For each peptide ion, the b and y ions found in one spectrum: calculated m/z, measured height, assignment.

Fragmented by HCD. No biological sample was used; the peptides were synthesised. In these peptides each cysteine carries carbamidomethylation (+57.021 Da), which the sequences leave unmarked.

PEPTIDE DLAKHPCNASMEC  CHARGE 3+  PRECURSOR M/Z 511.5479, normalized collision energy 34
-----
179.0485,999 "y1"
229.1183,130 "b2"
300.1554,30 "b3"
308.0911,20 "y2"
411.7000,10 "b7^2"
468.7214,40 "b8^2"
504.2400,60 "b9^2"
547.7560,80 "b10^2"
565.3093,20 "b5"
613.2762,20 "b11^2"
1094.5048,10 "b10"
-----

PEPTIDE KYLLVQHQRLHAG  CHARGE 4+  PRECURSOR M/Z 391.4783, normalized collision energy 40
-----
147.0764,486 "y2"
284.1353,648 "y3"
292.1656,297 "b2"
341.1932,81 "y6^2"
397.2194,135 "y4"
405.2496,864 "b3"
409.7226,972 "y7^2"
473.7519,81 "y8^2"
523.2861,162 "y9^2"
553.3205,459 "y5"
579.8282,108 "y10^2"
617.4021,54 "b5"
636.3702,54 "y11^2"
681.3791,999 "y6"
818.4380,621 "y7"
946.4966,216 "y8"
1045.5649,81 "y9"
-----

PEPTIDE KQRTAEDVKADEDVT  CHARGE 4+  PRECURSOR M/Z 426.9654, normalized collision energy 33
-----
120.0655,999 "y1"
219.1339,10 "y2"
293.1770,10 "b5^2"
357.6983,40 "b6^2"
414.8861,90 "b11^3"
415.2118,240 "b7^2"
457.9003,40 "b12^3"
464.7460,180 "b8^2"
496.2426,290 "b13^3"
528.7935,100 "b9^2"
564.3120,130 "b10^2"
621.8255,130 "b11^2"
686.3468,60 "b12^2"
714.3893,30 "b6"
743.8602,200 "b13^2"
829.4163,130 "b7"
928.4847,100 "b8"
1056.5796,10 "b9"
-----

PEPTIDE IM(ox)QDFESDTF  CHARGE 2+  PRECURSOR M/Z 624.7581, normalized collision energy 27
-----
166.0863,999 "y1"
261.1267,210 "b2"
267.1339,549 "y2"
389.1853,120 "b3"
469.1929,50 "y4"
504.2122,250 "b4"
651.2807,310 "b5"
780.3232,320 "b6"
867.3553,50 "b7"
982.3823,280 "b8"
1083.4299,50 "b9"
-----

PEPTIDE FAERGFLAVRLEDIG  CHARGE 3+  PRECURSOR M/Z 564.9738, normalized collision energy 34
-----
189.1234,40 "y2"
219.1128,10 "b2"
574.3222,20 "b10^2"
695.3855,60 "b12^2"
708.3464,30 "b6"
737.9042,20 "y13^2"
752.8990,999 "b13^2"
773.4229,20 "y14^2"
801.4465,20 "y7"
809.4410,20 "b14^2"
821.4304,10 "b7"
872.4836,20 "y8"
892.4676,10 "b8"
-----

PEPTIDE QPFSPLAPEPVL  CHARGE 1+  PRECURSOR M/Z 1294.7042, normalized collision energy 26
-----
328.2231,509 "y3"
460.2191,60 "b4"
554.3184,999 "y5"
625.3555,589 "y6"
670.3559,130 "b6"
741.3930,789 "b7"
835.4924,529 "y8"
838.4457,40 "b8"
922.5244,160 "y9"
967.4883,250 "b9"
1163.6095,140 "b11"
1166.6456,30 "y11"
-----

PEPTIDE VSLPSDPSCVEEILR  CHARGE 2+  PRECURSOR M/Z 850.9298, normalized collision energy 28
-----
175.1190,20 "y1"
187.1077,30 "b2"
288.2030,20 "y2"
401.2871,20 "y3"
530.3297,20 "y4"
551.7817,40 "y9^2"
599.3035,40 "b6"
609.2952,40 "y10^2"
659.3723,30 "y5"
701.3376,999 "y12^2"
757.8796,190 "y13^2"
918.4713,20 "y7"
1005.5034,20 "y8"
1102.5562,310 "y9"
1217.5830,50 "y10"
1304.6151,50 "y11"
1401.6678,140 "y12"
-----

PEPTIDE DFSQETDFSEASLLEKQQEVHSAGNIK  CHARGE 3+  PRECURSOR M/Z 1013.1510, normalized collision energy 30
-----
147.1128,50 "y1"
263.1026,999 "b2"
350.1347,250 "b3"
374.2398,50 "y3"
431.2613,240 "y4"
478.1932,90 "b4"
502.2984,240 "y5"
589.3304,390 "y6"
607.2358,280 "b5"
669.8599,50 "y12^2"
708.2835,120 "b6"
726.3893,470 "y7"
734.3812,30 "y13^2"
790.9232,40 "y14^2"
825.4577,150 "y8"
847.4652,40 "y15^2"
890.9813,120 "y16^2"
926.4998,270 "y17^2"
954.5003,100 "y9"
991.0211,100 "y18^2"
1034.5371,270 "y19^2"
1082.5588,100 "y10"
1108.0713,120 "y20^2"
1165.5848,200 "y21^2"
1210.6174,140 "y11"
1280.6299,120 "y23^2"
1338.7124,160 "y12"
1467.7550,130 "y13"
-----

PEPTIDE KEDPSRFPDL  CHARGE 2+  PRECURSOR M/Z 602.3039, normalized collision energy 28
-----
132.1019,20 "y1"
247.1288,10 "y2"
258.1448,80 "b2"
344.1816,130 "y3"
373.1718,729 "b3"
416.2216,30 "y7^2"
430.7167,20 "b7^2"
479.2431,40 "b8^2"
491.2500,50 "y4"
536.7565,430 "b9^2"
647.3511,20 "y5"
713.3577,30 "b6"
734.3832,30 "y6"
831.4359,999 "y7"
860.4261,50 "b7"
946.4629,320 "y8"
1075.5055,280 "y9"
-----

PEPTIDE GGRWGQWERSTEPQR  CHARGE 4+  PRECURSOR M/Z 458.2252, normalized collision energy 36
-----
115.0502,70 "b2"
175.1190,380 "y1"
200.6188,210 "y3^2"
229.1190,70 "b4^2"
257.6297,60 "b5^2"
271.1513,190 "b3"
303.1775,190 "y2"
400.2303,999 "y3"
437.2305,140 "y7^2"
457.2306,80 "b4"
501.7518,270 "y8^2"
514.2521,170 "b5"
529.2729,30 "y4"
557.2705,80 "b9^2"
591.6240,30 "y14^3"
594.7914,529 "y9^2"
600.7865,30 "b10^2"
630.3206,60 "y5"
642.3107,310 "b6"
651.3104,80 "b11^2"
687.3315,50 "y11^2"
715.8316,40 "b12^2"
717.3526,100 "y6"
828.3900,40 "b7"
957.4326,30 "b8"
-----

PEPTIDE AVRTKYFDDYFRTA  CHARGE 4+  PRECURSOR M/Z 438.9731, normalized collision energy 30
-----
171.1128,30 "b2"
191.1026,100 "y2"
247.6397,50 "y4^2"
327.2139,40 "b3"
327.8433,20 "b8^3"
347.2037,500 "y3"
360.2136,40 "b6^2"
428.2616,20 "b4"
433.7478,70 "b7^2"
491.2613,180 "b8^2"
494.2722,999 "y4"
521.5966,20 "b12^3"
548.7747,529 "b9^2"
556.3566,90 "b5"
630.3064,30 "b10^2"
657.3355,70 "y5"
719.4199,60 "b6"
866.4883,40 "b7"
981.5153,20 "b8"
-----